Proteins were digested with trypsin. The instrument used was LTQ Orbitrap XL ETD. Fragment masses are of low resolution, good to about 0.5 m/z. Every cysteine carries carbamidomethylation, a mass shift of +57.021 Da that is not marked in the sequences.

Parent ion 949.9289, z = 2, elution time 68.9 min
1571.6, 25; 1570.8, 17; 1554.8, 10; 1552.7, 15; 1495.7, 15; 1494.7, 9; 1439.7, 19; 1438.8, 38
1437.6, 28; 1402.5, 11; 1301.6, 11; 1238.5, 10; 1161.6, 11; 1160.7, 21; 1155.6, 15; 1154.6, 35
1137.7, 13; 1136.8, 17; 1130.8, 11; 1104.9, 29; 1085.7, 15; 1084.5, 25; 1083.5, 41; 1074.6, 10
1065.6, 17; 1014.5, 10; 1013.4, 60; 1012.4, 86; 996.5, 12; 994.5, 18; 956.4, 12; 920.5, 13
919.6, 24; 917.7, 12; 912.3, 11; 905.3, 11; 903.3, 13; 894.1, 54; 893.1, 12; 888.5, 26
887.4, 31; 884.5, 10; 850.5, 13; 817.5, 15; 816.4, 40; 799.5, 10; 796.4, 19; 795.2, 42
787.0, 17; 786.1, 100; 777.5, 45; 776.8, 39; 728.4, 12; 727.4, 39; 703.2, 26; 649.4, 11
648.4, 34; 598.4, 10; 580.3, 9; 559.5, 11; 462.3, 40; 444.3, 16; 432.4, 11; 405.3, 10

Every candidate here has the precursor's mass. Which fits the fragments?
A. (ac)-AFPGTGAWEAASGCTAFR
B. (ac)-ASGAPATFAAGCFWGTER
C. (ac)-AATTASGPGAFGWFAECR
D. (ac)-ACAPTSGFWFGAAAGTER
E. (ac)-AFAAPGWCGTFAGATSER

B ((ac)-ASGAPATFAAGCFWGTER). Matching the b and y ions to the spectrum gives 1 for A, 18 for B, 2 for C, 8 for D and 3 for E.

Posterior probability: 0.99
Annotation:
405.3,y3
462.3,y4
580.3,b7-H2O
598.4,b7
648.4,y5
649.4,y5 iso1
727.4,b8-H2O
728.4,b8-H2O iso1
786.1,y14++
795.2,y6
796.4,y6 iso1
816.4,b9
817.5,b9 iso1
887.4,b10
994.5,y8-H2O
1012.4,y8
1013.4,y8 iso1
1083.5,y9
1084.5,y9 iso1
1154.6,y10
1155.6,y10 iso1
1301.6,y11
1402.5,y12
1437.6,b14
1494.7,b15
1570.8,y14